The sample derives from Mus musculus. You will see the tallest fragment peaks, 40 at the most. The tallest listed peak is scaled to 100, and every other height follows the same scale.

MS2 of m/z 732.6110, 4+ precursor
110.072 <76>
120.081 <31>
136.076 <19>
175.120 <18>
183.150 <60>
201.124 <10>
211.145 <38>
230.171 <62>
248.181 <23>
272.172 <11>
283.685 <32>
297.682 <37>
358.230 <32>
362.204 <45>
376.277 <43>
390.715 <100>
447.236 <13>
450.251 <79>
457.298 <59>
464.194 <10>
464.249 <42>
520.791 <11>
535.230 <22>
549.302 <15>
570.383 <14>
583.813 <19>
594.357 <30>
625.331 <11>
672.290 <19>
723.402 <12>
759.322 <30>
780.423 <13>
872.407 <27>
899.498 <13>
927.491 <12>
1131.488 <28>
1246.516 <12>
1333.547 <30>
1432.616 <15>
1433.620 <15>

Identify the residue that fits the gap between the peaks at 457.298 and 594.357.
The separation is 137.059, consistent with histidine (H) at residue mass 137.059.

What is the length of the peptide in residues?
25 residues.

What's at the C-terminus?
Arginine, R.

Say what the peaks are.
175.120  y1
464.194  y3
535.230  y4
672.290  y5
759.322  y6
872.407  y7
1131.488  y10
1246.516  y11
1333.547  y12
1432.616  y13
358.230  b1
457.298  b2
594.357  b3
297.682  b3++
723.402  b4
362.204  b4++
780.423  b5
390.715  b5++
927.491  b6
464.249  b6++
520.791  b7++
549.302  b8++
583.813  b9-H2O++
899.498  a6
183.150  internal-PI-CO
201.124  internal-LS
211.145  internal-PI
110.072  H immonium
120.081  F immonium
230.171  tag ion
1433.620  y13 isotope

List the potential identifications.
[+229.1629]-QVHEGFLGSTPIVSN[+0.9840]GSDLSHAC[+57.0215]ER
Conf.: 99%
Runners-up: nothing close

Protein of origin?
Neutral amino acid uniporter 4 (Slc36a4, Q8CH36), residues 177 to 201.